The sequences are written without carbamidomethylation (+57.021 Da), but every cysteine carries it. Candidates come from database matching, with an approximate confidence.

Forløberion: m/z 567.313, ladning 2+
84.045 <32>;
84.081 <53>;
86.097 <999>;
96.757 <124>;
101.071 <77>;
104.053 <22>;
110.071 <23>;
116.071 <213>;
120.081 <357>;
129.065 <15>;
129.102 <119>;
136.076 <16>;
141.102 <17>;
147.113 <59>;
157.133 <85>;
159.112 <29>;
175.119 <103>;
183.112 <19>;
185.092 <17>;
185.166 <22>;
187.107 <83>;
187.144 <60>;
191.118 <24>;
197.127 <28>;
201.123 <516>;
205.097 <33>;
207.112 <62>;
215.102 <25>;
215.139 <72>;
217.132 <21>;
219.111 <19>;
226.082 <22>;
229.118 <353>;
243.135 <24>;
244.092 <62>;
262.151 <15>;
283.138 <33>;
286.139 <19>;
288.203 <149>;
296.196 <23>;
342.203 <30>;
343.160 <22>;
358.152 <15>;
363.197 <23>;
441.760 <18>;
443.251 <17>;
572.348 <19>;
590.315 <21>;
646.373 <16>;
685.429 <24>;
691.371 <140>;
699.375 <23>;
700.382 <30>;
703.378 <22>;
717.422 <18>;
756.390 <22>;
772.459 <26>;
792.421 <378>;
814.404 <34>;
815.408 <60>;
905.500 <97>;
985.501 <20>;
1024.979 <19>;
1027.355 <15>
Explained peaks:
| m/z | ion |
|---|---|
| 175.119 | y1 +R |
| 262.151 | y2 +S |
| 363.197 | y3 +T |
| 590.315 | y5 +NL |
| 691.371 | y6 +T |
| 792.421 | y7 +T |
| 905.500 | y8 +I |
| 229.118 | b2 +DL |
| 342.203 | b3 +I |
| 443.251 | b4 +T |
| 201.123 | a2 |
| 187.144 | internal-IT-CO |
| 197.127 | internal-IT-H2O |
| 215.139 | internal-IT |
| 86.097 | Imm-L/I |
Shortlist:
* DLITTNLTSR | 99%
Chemical formula: C47H84N14O18
Calculated monoisotopic mass: 1132.6088 Da
Intensity explained: 55%
Cleavages seen: 7 of 9
Order taken from the database: D1-L2, N6-L7

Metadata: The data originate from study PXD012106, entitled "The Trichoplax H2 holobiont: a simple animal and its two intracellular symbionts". Sampled organism(s): Trichoplax sp. H2. Sample conditions: material: whole animals. The peptides come from proteins digested with trypsin. Recorded with HCD fragmentation (instrument: Q Exactive).